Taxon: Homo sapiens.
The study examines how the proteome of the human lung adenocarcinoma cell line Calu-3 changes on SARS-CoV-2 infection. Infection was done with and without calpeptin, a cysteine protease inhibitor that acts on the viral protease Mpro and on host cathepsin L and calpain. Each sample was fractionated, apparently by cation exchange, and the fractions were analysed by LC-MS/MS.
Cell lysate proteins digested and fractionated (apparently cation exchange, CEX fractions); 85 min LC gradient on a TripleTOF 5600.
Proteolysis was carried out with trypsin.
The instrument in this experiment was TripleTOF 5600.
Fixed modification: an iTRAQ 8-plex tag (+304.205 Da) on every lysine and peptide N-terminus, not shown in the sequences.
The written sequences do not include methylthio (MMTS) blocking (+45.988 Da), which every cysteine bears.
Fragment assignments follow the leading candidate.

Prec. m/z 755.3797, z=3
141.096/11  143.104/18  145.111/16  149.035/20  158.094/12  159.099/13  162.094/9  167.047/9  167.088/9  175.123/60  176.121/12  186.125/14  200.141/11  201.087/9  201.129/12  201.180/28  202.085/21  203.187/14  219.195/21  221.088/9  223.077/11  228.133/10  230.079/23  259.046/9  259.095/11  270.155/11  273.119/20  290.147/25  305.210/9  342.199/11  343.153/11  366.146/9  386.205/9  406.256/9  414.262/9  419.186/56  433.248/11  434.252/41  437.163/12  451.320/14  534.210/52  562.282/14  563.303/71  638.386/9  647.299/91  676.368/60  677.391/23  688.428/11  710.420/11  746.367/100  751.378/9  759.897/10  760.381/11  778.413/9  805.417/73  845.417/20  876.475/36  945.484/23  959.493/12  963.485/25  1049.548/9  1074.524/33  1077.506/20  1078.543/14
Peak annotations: 290.147 [y(2)+ +DR], 419.186 [y(3)+ +E], 534.210 [y(4)+ +D], 647.299 [y(5)+ +L], 746.367 [y(6)+ +V], 959.493 [y(8)+ +NV], 1074.524 [y(9)+ +D], 434.252 [b(1)+ +E], 563.303 [b(2)+ +E], 805.417 [b(4)+ +IE], 876.475 [b(5)+ +A], 963.485 [b(6)+ +S], 158.094 [y(1)-NH3+], 273.119 [y(2)-NH3+], 259.095 [y(4)-NH3++], 945.484 [b(6)-H2O+], 406.256 [a(1)+], 200.141 [internal-NI-CO], 201.087 [internal-EA], 228.133 [internal-NI], 230.079 [internal-DN], 386.205 [internal-ASNI], 305.210 [tag ion]
Best match: EEIEASNIDNVVLDEDR
Confidence: confident, 99%
Other contenders: none in contention
Calculated mass: 2263.1123 Da; Error: +2.2 ppm; Bond coverage: 12 of 16; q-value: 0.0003; Protein match: Transcription elongation factor SPT5 (SUPT5H, O00267); Protein positions: 103-119; Neutral mass: 2263.117 Da